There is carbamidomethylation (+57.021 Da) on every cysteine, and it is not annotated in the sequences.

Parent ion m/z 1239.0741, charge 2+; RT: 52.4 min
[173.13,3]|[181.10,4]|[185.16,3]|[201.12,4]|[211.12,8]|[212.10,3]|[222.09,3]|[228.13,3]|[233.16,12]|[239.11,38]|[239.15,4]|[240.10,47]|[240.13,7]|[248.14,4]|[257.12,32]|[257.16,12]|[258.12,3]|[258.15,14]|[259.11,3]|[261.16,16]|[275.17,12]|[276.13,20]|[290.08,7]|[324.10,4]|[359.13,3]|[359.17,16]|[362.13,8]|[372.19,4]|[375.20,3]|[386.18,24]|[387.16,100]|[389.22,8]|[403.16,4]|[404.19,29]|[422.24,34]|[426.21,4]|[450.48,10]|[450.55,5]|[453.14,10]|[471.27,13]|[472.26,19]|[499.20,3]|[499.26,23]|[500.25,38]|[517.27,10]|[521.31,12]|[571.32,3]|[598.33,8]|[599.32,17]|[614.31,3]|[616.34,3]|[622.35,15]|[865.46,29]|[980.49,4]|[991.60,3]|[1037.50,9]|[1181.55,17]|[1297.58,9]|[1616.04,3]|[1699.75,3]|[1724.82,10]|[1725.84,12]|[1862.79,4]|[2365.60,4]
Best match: QQFLVYCEIDGSGN[Deamidated]GWTVFQK
Chance of being right: 99%
Modified residues: deamidation on N14
Chemical formula: C112H161N27O35S
Error: -1.3 ppm
Explained intensity: 78%
Order not fixed by the main ion series: Y6-I9, D10-S12, G15-W16, Q20-K21
Fragment ions: 275.17 [y2]; 422.24 [y3]; 521.31 [y4]; 622.35 [y5]; 865.46 [y7]; 980.49 [y8]; 1037.50 [y9]; 257.12 [b2]; 404.19 [b3]; 517.27 [b4]; 616.34 [b5]; 1181.55 [b9]; 257.16 [y2-H2O]; 258.15 [y2-NH3]; 239.11 [b2-H2O]; 240.10 [b2-NH3]; 386.18 [b3-H2O]; 387.16 [b3-NH3]; 499.26 [b4-H2O]; 500.25 [b4-NH3]; 598.33 [b5-H2O]; 599.32 [b5-NH3]; 173.13 [internal TV-CO]; 201.12 [internal TV]; 233.16 [internal FL-CO]; 248.14 [internal QF-CO]; 261.16 [internal FL]; 276.13 [internal QF]; 290.08 [internal CE]; 324.10 [internal YC]; 359.13 [internal N[Deamidated]GW]; 375.20 [internal VFQ]; 389.22 [internal QFL]; 403.16 [internal CEI]; 453.14 [internal YCE]

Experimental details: This one is from Homo sapiens. Extracellular vesicles isolated from the culture of Merkel cell carcinoma cell lines; proteins digested and analysed by LC-MS/MS on a Q Exactive. Recorded for this sample: health: Merkel cell carcinoma; material: extracellular vesicles (exosomes) from cell culture; strain: MCC13. The spectra were recorded with HCD fragmentation.